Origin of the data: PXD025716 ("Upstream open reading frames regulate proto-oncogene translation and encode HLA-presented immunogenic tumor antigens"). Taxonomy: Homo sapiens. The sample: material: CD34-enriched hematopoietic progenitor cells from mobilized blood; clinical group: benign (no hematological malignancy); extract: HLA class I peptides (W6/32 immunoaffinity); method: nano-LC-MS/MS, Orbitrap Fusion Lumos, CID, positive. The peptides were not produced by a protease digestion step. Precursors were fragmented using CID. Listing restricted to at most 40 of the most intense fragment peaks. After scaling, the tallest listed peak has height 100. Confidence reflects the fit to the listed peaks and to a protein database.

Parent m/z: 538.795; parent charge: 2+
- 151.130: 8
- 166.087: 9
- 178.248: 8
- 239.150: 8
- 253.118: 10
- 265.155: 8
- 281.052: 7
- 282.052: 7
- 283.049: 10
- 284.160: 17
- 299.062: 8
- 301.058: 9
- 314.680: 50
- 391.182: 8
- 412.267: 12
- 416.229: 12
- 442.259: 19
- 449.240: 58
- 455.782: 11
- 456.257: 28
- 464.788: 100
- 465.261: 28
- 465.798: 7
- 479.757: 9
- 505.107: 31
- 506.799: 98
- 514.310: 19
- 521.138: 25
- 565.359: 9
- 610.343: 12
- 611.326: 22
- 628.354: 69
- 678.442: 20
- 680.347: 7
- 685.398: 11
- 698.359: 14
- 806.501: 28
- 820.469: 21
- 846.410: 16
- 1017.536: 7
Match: RRLSDSPVF (prob. 0.90)
Mods: none | Formula: C47H77N15O14 | Calculated mass: 1075.5774 Da | Matched intensity: 33% | Source protein: mRNA decay activator protein ZFP36L2 (ZFP36L2, P47974) | Protein positions: 435-443 | Neutral mass: 1075.575 Da | Order taken from the database: R1-D5, S6-P7
Assignments: 166.087: y1, 265.155: y2, 284.160: int(SPV), 314.680: b5(2+), 449.240: y4, 456.257: b8(2+), 610.343: b5-H2O, 611.326: b5-NH3, 628.354: b5, 698.359: b6-NH3